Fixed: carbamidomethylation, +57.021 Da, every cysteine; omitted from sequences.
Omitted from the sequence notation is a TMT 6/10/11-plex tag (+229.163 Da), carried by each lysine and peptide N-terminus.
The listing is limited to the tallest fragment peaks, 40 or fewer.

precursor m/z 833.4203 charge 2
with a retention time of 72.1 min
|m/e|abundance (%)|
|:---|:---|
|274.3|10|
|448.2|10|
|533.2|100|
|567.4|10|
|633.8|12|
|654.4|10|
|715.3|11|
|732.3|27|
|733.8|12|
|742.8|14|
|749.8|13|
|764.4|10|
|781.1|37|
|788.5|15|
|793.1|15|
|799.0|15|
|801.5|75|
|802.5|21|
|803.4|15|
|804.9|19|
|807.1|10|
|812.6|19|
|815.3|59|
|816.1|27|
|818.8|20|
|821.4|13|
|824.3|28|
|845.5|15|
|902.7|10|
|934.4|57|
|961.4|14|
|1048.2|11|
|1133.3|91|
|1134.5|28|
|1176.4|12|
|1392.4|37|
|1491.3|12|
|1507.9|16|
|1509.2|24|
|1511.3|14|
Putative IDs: {"STDGSSGLPTMEVR": "fairly high"}
Modifications: only the fixed ones
Order not shown by the fragments: S1-D3, G4-S6, P9-E12, V13-R14
Matched peaks: {"y2+": 274.3, "b3+": 533.2, "y11++": 567.4, "y6-NH3+": 715.3, "y6+": 732.3, "b6+": 764.4, "b7+": 821.4, "parent-H2O++": 824.3, "y7+": 845.5, "b8+": 934.4, "y11+": 1133.3, "y11+ isotope": 1134.5, "b12+": 1392.4}

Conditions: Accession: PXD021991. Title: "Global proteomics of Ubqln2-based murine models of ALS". The study covers Homo sapiens and Mus musculus. Experimental condition: material: hippocampus; tmt channels: Ubqln2 knockout and wild type littermates mixed; method: TMT10-plex SPS-MS3, Orbitrap Fusion; fraction: 11. For digestion, trypsin was used. The fragments were produced by CID. Fragment masses are of low resolution, good to about 0.5 m/z.